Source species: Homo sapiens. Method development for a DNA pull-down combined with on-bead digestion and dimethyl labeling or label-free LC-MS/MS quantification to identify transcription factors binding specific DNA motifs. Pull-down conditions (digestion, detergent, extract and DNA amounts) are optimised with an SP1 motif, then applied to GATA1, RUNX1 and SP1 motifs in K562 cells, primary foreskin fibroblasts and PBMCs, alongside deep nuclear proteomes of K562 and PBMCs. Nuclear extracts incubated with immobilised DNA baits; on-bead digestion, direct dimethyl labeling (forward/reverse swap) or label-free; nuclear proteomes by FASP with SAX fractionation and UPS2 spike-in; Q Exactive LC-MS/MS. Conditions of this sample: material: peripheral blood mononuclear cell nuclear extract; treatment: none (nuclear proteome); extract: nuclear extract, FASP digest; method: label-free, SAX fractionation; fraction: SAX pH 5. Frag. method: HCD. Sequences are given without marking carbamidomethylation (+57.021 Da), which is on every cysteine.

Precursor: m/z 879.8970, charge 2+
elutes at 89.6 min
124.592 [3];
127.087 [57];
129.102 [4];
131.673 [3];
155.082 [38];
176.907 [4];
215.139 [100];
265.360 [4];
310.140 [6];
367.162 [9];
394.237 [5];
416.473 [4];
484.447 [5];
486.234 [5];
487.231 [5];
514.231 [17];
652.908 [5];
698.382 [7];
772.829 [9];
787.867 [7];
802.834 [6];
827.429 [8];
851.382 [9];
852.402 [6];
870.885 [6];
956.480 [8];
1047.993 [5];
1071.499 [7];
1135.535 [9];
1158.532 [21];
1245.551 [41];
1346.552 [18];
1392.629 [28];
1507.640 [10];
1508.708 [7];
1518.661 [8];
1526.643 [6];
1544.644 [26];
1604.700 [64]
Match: GPPDFSSDEEREPTPV - 99%
PTMs: none
Calculated mass: 1757.7744 Da
Backbone bonds with an ion: 12 of 15
Taxon: Homo sapiens
Order not fixed by the main ion series: R11-E12, P13-T14, P15-V16
Peak assignments: 215.139: y2+, 698.382: y6+, 827.429: y7+, 956.480: y8+, 1071.499: y9+, 1158.532: y10+, 1245.551: y11+, 1392.629: y12+, 1507.640: y13+, 1604.700: y14+, 851.382: y15++, 155.082: b2+, 367.162: b4+, 514.231: b5+, 1346.552: b12+, 1544.644: b14+, 772.829: b14++, 1526.643: b14-H2O+, 127.087: a2+, 486.234: a5+, 870.885: p-H2O++, 310.140: int PPD